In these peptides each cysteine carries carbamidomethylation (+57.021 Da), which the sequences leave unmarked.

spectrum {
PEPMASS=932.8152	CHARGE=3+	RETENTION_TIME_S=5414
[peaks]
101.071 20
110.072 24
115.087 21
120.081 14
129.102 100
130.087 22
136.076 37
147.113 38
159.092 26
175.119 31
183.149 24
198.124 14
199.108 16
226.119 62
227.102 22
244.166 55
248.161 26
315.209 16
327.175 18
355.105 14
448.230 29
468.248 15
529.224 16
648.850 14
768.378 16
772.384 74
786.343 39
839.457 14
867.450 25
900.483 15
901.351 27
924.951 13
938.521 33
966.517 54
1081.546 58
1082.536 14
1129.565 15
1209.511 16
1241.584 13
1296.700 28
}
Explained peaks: [(147.113, "y1+"), (244.166, "y2+"), (772.384, "y7+"), (900.483, "y8+"), (1296.700, "y11+"), (648.850, "y11++"), (315.209, "b3+"), (1129.565, "b10+"), (129.102, "y1-H2O+"), (130.087, "y1-NH3+"), (198.124, "b2-H2O+"), (199.108, "b2-NH3+"), (448.230, "b8-H2O++"), (529.224, "int. PQSSE"), (101.071, "immonium Q"), (120.081, "immonium F"), (159.092, "immonium W")]
Call: KSVPQPEFSEAAQTPLWKPQSSEPK - fairly confident, 90%
Chemical formula: C126H194N32O40
Precursor mass error: +3.8 ppm
Matched intensity: 45%
Protein: PML-RARA-regulated adapter molecule 1 (PRAM1, Q96QH2)
Species: Homo sapiens
Measured neutral mass: 2795.424 Da
Residues the ladder does not order: K1-V3, P4-E10, A11-T14, P15-W17, P19-E23

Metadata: Material from Homo sapiens was analysed. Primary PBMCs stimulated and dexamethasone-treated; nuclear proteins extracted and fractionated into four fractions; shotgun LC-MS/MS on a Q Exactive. The sample: material: peripheral blood mononuclear cells; treatment: inflammatory stimulation plus dexamethasone; extract: nuclear proteins; method: Q Exactive LC-MS/MS. For digestion, trypsin was used. Acquired with HCD fragmentation.